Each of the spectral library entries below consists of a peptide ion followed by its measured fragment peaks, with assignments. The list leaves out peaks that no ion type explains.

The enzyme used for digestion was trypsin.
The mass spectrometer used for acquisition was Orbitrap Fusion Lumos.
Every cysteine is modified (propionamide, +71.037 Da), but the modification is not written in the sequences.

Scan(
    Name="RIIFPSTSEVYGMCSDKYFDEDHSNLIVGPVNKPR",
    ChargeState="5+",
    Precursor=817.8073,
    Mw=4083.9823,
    data=[
    (120.081, 95, "Imm-F"),
    (136.076, 335, "Imm-Y"),
    (217.082, 145, "internal SE"),
    (272.172, 90, "y2"),
    (355.721, 240, "y6^2"),
    (383.279, 229, "b3"),
    (384.231, 214, "y7^2"),
    (399.241, 118, "b7-H2O^2"),
    (442.754, 167, "b8-H2O^2"),
    (507.277, 173, "b9-H2O^2"),
    (514.311, 246, "y4"),
    (530.347, 875, "b4"),
    (696.425, 229, "b6-H2O"),
    (710.431, 413, "y6"),
    (714.429, 285, "b6"),
    (715.922, 115, "y13^2"),
    (716.421, 152, "y13^2+i"),
    (767.454, 999, "y7"),
    (815.482, 237, "b7"),
    (866.523, 853, "y8"),
    (868.761, 89, "y22^3"),
    (869.091, 169, "y22^3+i"),
    (884.501, 216, "b8-H2O"),
    (902.510, 178, "b8"),
    (931.441, 409, "y24^3"),
    (979.604, 299, "y9"),
    (985.797, 418, "y25^3"),
    (986.131, 995, "y25^3+i"),
    (998.440, 116, "b25^3"),
    (1018.819, 178, "y26^3"),
    (1031.550, 823, "b9"),
    (1036.131, 158, "b26^3"),
    (1036.470, 366, "b26^3+i"),
    (1061.845, 132, "y27^3"),
    (1073.822, 90, "b27^3"),
    (1090.846, 143, "y28^3"),
    (1124.526, 91, "y29^3"),
    (1130.620, 332, "b10")
]
)
ID confidence: near certain

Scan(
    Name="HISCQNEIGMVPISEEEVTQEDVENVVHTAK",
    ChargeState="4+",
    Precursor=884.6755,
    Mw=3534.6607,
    data=[
    (183.150, 302, "internal PI-CO"),
    (189.069, 67, "internal GM"),
    (211.145, 152, "internal PI"),
    (223.155, 81, "a2"),
    (226.082, 51, "internal NE-H2O"),
    (244.094, 95, "internal NE"),
    (251.151, 80, "b2"),
    (258.111, 56, "internal QE"),
    (280.166, 62, "internal PIS-H2O"),
    (298.177, 95, "internal PIS"),
    (319.199, 125, "y3"),
    (377.672, 69, "b6^2"),
    (427.218, 80, "internal PISE"),
    (442.192, 261, "b7^2"),
    (456.258, 370, "y4"),
    (475.170, 75, "internal SEEE"),
    (518.731, 113, "b9-NH3^2"),
    (527.246, 216, "b9^2"),
    (555.325, 221, "y5"),
    (640.286, 110, "b5"),
    (685.304, 337, "internal PISEEE"),
    (754.332, 222, "b6"),
    (768.439, 138, "y7"),
    (897.473, 148, "y8"),
    (1021.981, 121, "y18^2"),
    (1035.473, 80, "b9-H2O"),
    (1053.479, 999, "b9"),
    (1111.571, 198, "y10"),
    (1118.037, 66, "y20-H2O^2"),
    (1118.540, 191, "y20-NH3^2"),
    (1127.048, 648, "y20^2"),
    (1184.518, 691, "b10"),
    (1240.621, 243, "y11"),
    (1283.585, 230, "b11"),
    (1368.665, 118, "y12"),
    (1469.719, 507, "y13"),
    (1568.784, 193, "y14")
]
)
ID confidence: near certain

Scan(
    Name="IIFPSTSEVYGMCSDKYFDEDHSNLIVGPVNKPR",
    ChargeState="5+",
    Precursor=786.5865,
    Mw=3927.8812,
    data=[
    (120.081, 285, "Imm-F"),
    (136.076, 85, "Imm-Y"),
    (157.098, 105, "internal VG"),
    (185.093, 138, "internal PS"),
    (199.181, 999, "a2"),
    (217.135, 122, "internal FP-CO"),
    (227.177, 851, "b2"),
    (245.130, 103, "internal FP"),
    (272.173, 86, "y2"),
    (355.721, 170, "y6^2"),
    (374.246, 92, "b3"),
    (384.233, 212, "y7^2"),
    (433.767, 99, "y8^2"),
    (502.219, 98, "internal PSTSE"),
    (514.313, 189, "y4"),
    (601.286, 102, "internal PSTSEV"),
    (613.381, 73, "y5"),
    (710.434, 315, "y6"),
    (715.919, 87, "y13^2"),
    (741.355, 106, "y32^5"),
    (741.555, 184, "y32^5+i"),
    (741.755, 135, "y32^5+2i"),
    (741.956, 106, "y32^5+3i"),
    (767.456, 754, "y7"),
    (837.953, 58, "y15^2"),
    (866.524, 725, "y8"),
    (868.758, 65, "y22^3"),
    (931.443, 171, "y24^3"),
    (968.999, 67, "y17^2"),
    (979.607, 249, "y9"),
    (985.799, 222, "y25^3"),
    (1018.823, 113, "y26^3"),
    (1050.528, 89, "y18^2"),
    (1090.854, 122, "y28^3"),
    (1124.528, 95, "y29^3"),
    (1153.541, 167, "y30^3"),
    (1206.732, 73, "y11"),
    (1293.763, 67, "y12"),
    (1396.654, 58, "y24^2")
]
)
ID confidence: near certain

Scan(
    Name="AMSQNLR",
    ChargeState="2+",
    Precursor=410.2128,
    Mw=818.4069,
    data=[
    (175.090, 470, "a2"),
    (175.119, 177, "y1"),
    (203.085, 134, "b2"),
    (290.121, 49, "b3"),
    (312.131, 61, "internal SQN-H2O"),
    (330.140, 70, "internal SQN"),
    (385.220, 73, "y3-NH3"),
    (402.247, 102, "y3"),
    (514.209, 39, "b5-H2O"),
    (530.307, 124, "y4"),
    (600.314, 48, "y5-NH3"),
    (617.338, 999, "y5"),
    (748.377, 81, "y6")
]
)
ID confidence: near certain